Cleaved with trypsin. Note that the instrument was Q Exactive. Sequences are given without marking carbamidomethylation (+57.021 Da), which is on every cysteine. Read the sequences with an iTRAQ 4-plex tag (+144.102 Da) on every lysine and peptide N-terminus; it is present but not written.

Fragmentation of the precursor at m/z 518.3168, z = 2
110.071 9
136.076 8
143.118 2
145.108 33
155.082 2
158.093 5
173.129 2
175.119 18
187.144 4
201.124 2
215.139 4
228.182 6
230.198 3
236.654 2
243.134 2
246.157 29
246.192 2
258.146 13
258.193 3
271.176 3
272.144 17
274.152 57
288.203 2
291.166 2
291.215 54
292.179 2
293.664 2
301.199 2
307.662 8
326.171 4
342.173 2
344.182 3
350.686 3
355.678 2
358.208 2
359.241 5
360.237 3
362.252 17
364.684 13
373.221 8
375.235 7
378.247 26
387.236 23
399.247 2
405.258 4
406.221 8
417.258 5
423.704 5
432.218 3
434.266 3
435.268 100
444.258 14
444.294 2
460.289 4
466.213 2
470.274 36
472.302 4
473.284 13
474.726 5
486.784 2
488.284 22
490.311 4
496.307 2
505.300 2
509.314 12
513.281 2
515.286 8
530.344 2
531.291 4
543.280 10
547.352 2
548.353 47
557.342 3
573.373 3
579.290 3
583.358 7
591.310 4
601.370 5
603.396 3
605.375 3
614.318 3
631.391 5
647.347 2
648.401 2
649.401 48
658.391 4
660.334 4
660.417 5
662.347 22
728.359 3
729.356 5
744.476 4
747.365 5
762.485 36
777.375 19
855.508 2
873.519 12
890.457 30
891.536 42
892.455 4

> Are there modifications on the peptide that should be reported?
No, there is none to report.

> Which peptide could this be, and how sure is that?
ELTIGSK
Reliability: 0.99
Lower-ranked matches: none

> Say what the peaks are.
145.108,cleaved tag
187.144,int(LT-CO)
215.139,int(LT)
246.157,a_1+
258.146,int(IGS)
274.152,b_1+
291.215,y_1+
359.241,a_2+
360.237,y_2-H2O+
378.247,y_2+
387.236,b_2+
417.258,y_3-H2O+
435.268,y_3+
460.289,a_3+
470.274,b_3-H2O+
488.284,b_3+
509.314,precursor-H2O++
530.344,y_4-H2O+
548.353,y_4+
573.373,a_4+
583.358,b_4-H2O+
601.370,b_4+
631.391,y_5-H2O+
649.401,y_5+
658.391,b_5+
744.476,y_6-H2O+
762.485,y_6+

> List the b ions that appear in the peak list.
b1, b2, b3, b4 and b5.

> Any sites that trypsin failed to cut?
No missed sites.

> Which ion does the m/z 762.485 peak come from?
At m/z 762.485 the ion is y_6+, which denotes the last 6 residues (LTIGSK), charge 1+.